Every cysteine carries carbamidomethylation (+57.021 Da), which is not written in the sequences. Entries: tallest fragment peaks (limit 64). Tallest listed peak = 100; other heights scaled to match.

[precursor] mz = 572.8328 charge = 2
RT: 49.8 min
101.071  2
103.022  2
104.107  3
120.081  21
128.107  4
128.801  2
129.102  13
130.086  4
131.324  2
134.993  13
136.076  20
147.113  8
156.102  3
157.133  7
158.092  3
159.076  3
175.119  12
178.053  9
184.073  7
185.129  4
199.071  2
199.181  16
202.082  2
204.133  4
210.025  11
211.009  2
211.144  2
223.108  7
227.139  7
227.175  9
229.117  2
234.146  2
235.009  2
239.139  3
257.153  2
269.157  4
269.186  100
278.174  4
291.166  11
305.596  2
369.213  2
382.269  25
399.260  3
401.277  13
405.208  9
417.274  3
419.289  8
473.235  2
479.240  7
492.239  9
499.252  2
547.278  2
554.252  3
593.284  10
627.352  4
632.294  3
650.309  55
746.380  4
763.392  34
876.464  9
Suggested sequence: (+42.01)-LLLLGTSNSGK [firm, 99%]
Modifications: acetylation on the N-terminus; Theoretical neutral mass: 1143.6499 Da; Error: +1.0 ppm; Matched intensity: 60%; Cleavages seen: 10 of 10; From protein: Guanine nucleotide-binding protein G(z) subunit alpha (GNAZ, P19086); Measured neutral mass: 1143.651 Da; Stretches of unproven order: none
Peak annotations: a1 128.107, y1-H2O 129.102, y1-NH3 130.086, y1 147.113, b1 156.102, GT internal 159.076, SN-H2O internal 184.073, LL-CO internal 199.181, SN internal 202.082, y2 204.133, LL internal 227.175, b2 269.186, y3 291.166, b3 382.269, y4 405.208, y5 492.239, y6 593.284, y7-H2O 632.294, y7 650.309, y8 763.392

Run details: Sample: Homo sapiens. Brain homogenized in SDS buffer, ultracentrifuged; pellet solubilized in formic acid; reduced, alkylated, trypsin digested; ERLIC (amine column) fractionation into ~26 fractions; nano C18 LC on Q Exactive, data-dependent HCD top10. Recorded for this sample: run type: fraction series; material: post-mortem brain tissue; clinical group: dementia; fraction: ERLIC fraction 05. Protein digestion was performed with trypsin. Fragmentation = HCD.